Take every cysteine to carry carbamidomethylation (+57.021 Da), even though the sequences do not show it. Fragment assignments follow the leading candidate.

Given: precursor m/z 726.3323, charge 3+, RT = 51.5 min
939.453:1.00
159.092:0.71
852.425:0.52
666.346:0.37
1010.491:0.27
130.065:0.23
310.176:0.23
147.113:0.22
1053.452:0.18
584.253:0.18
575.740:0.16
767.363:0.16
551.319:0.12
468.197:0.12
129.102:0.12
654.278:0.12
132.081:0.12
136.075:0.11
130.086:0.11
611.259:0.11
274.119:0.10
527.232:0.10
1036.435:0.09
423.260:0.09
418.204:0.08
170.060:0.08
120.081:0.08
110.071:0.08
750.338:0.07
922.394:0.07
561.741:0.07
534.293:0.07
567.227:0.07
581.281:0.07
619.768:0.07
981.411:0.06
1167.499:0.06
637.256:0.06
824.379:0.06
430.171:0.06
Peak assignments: 147.113 [y1 +K]; 310.176 [y2 +Y]; 423.260 [y3 +L]; 551.319 [y4 +Q]; 666.346 [y5 +D]; 852.425 [y6 +W]; 939.453 [y7 +S]; 1010.491 [y8 +A]; 274.119 [b2 +WS]; 468.197 [b4 +GH]; 654.278 [b5 +W]; 767.363 [b6 +L]; 824.379 [b7 +G]; 1053.452 [b9 +DN]; 527.232 [b9^2]; 1167.499 [b10 +N]; 584.253 [b10^2]; 619.768 [b11^2 +A]; 129.102 [y1-H2O]; 130.086 [y1-NH3]; 534.293 [y4-NH3]; 418.204 [y6-NH3^2]; 1036.435 [b9-NH3]; 575.740 [b10-NH3^2]; 611.259 [b11-NH3^2]; 430.171 [int(WDQ)]; 110.071 [Imm-H]; 136.075 [Imm-Y]; 159.092 [Imm-W]
Sequence: WSGHWLGDNNASWDQLYK
Est. probability: 99%
Chemical formula: C100H133N27O29; Monoisotopic mass: 2175.9763 Da; Mass error: -0.5 ppm; Cleavages seen: 14 of 17; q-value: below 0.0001; Observed mass: 2175.975 Da; Residues whose order the peaks leave open: W1-S2, G3-H4, D8-N9

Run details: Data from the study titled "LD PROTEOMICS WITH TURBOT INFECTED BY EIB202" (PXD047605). Sample from Scophthalmus maximus. Turbot were injected intraperitoneally with PBS, live Edwardsiella piscicida EIB202, or inactivated EIB202 to test how immune stimulation changes the liver lipid droplet proteome. Liver lipid droplets were isolated 48 hours after injection and analysed by label-free quantitative proteomics. Recorded for this sample: material: liver lipid droplets; time: 48 hours post-injection; treatment: PBS injection (control). Cleaved with trypsin. Acquisition details: instrument Q Exactive HF, fragmentation HCD.